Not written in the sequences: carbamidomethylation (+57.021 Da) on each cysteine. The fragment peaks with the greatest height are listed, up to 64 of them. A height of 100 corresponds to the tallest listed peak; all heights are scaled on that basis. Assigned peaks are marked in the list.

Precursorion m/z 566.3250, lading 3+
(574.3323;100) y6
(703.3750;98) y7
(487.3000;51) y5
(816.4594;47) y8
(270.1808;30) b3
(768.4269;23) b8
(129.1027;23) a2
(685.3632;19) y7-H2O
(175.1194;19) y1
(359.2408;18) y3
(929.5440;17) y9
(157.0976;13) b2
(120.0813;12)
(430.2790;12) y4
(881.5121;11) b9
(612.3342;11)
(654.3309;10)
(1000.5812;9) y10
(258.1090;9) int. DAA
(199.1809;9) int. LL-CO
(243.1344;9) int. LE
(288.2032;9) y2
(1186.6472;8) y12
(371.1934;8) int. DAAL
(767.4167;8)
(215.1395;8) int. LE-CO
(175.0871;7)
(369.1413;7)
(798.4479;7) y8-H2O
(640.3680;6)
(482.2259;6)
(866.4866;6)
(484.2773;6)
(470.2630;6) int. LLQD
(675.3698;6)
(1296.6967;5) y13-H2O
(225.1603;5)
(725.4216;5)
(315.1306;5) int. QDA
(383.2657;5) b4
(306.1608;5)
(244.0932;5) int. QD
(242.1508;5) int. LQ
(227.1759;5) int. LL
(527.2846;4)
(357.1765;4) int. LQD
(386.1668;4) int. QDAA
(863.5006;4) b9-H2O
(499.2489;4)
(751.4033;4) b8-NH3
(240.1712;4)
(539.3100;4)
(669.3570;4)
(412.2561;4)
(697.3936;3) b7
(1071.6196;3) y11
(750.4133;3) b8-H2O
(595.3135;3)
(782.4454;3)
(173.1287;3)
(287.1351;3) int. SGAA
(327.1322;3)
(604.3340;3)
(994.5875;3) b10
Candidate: GVLLQDAALLESGAAIR, almost certain, 99%
Calculated mass: 1695.9519 Da
Intensity explained: 82%
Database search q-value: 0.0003
Neutral mass: 1695.953 Da

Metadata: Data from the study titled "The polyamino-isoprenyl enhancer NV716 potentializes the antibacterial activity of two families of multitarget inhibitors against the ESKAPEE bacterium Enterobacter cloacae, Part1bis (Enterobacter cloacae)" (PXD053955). The sample derives from Enterobacter cloacae. Cells treated overnight with probe plus NV716 were bead-lysed, clicked to desthiobiotin-PEG3-azide and enriched on streptavidin. Proteins ran briefly into a NuPAGE gel and were trypsin digested. LC-MS/MS ran on a Q Exactive Plus with HCD, label-free quantification. The sample: strain: ATCC 23355; material: cell lysate; extract: streptavidin enrichment of click-labelled proteins. The proteins underwent trypsin digestion. The instrument used was Q Exactive Plus. Fragment m/z values are singly charged equivalents where a charge could be assigned, and as recorded otherwise.